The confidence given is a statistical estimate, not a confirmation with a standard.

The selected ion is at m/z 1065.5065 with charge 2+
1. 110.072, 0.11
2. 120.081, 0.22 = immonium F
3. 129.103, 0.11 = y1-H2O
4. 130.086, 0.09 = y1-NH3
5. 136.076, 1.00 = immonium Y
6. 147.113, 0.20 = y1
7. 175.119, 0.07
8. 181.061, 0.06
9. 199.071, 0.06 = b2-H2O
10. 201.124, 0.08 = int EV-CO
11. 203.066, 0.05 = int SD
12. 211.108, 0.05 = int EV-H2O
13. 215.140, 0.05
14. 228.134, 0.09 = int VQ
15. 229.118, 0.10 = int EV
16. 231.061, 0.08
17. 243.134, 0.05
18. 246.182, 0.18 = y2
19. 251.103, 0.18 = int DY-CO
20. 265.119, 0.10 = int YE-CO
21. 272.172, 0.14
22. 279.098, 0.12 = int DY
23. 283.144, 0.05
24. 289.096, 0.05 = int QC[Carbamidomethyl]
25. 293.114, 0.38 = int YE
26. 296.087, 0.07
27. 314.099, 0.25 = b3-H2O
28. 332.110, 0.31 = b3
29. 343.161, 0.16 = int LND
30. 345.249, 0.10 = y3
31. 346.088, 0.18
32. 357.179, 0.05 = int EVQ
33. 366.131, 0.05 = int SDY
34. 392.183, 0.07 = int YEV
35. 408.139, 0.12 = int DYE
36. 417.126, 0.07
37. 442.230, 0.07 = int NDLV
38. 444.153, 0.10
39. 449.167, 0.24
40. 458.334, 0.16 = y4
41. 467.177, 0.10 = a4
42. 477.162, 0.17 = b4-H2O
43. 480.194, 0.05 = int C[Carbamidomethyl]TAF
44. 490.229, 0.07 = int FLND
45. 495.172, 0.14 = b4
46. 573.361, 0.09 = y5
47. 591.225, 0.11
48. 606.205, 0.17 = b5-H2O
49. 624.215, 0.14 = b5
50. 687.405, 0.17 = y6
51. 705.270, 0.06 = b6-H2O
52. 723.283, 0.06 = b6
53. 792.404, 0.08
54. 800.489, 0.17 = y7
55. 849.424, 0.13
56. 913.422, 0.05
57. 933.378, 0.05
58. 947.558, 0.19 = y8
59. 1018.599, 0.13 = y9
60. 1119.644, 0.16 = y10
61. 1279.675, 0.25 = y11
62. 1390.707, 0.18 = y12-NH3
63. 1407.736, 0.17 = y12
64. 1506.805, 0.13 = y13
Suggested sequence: ESDYEVQC[Carbamidomethyl]TAFLNDLVVK, secure
Monoisotopic mass: 2128.9987 Da
Bond coverage: 15 of 17
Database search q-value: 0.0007

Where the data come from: The study covers Spodoptera frugiperda and Trichoplusia ni. Conditions of this sample: strain: Sf21; material: cells; extract: tryptic peptides, high pH reversed-phase prefractionated; method: MaxQuant Andromeda peak list, HCD FTMS. Proteins were proteolysed with trypsin. The software merged each recognised isotope cluster into one peak at charge 1.